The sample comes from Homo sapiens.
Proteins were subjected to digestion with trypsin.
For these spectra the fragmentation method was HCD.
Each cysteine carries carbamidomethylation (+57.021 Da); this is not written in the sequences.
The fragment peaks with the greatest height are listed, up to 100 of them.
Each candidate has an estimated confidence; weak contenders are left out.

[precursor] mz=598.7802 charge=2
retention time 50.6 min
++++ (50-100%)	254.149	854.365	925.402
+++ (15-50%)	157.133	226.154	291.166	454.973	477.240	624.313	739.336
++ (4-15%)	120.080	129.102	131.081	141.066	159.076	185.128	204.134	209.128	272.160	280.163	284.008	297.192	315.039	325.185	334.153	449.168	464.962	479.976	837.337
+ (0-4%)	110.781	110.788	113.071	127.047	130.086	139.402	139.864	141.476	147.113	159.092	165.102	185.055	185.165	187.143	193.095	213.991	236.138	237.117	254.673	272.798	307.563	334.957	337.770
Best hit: GTLAN(+0.98)DFWSGK 0.99
Chemical formula: C54H77N13O18 | Calculated mass: 1195.5510 Da | Mass error: -4.3 ppm | Matched intensity: 78% | Cleavages seen: 9 of 10 | From protein: Transmembrane domain-containing protein TMIGD3 (TMIGD3, P0DMS9) | Position in protein: 177-187 | Organism: Homo sapiens | Residues the ladder does not order: G1-T2
What each peak is: 254.149: b3-H2O+; 854.365: y7+; 925.402: y8+; 291.166: y3+; 624.313: y5+; 477.240: y4+; 739.336: y6+; 157.133: internal-LA-CO; 204.134: y2+; 159.076: b2+; 185.128: internal-LA; 131.081: a2+; 272.160: b3+; 129.102: y1-H2O+; 141.066: b2-H2O+; 334.153: internal-FW; 120.080: imm(F); 325.185: b4-H2O+; 837.337: y7-NH3+; 449.168: internal-AN(+0.98)DF; 159.092: imm(W); 147.113: y1+; 130.086: y1-NH3+